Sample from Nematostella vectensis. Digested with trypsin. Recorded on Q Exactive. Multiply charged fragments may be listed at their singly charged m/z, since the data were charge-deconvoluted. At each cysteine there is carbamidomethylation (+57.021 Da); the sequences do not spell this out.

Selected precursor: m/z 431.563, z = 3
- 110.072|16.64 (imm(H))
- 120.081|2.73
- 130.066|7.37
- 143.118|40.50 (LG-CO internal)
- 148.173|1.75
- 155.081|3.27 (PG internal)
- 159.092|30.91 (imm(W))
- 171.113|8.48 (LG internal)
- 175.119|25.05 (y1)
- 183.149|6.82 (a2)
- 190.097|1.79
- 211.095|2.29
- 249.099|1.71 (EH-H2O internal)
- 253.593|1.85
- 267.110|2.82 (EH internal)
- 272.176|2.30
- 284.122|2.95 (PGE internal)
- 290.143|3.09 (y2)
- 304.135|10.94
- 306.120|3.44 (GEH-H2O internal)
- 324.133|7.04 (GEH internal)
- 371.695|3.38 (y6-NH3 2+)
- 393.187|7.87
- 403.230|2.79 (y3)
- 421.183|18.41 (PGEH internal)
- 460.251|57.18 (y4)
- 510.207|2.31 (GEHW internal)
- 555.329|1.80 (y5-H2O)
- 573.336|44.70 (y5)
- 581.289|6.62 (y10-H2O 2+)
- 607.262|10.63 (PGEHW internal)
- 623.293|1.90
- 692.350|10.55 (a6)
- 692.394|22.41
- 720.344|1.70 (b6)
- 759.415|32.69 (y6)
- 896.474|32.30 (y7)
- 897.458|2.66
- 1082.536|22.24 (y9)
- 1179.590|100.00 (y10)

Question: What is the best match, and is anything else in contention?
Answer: LPGEHWLGLDR (prob. 99%)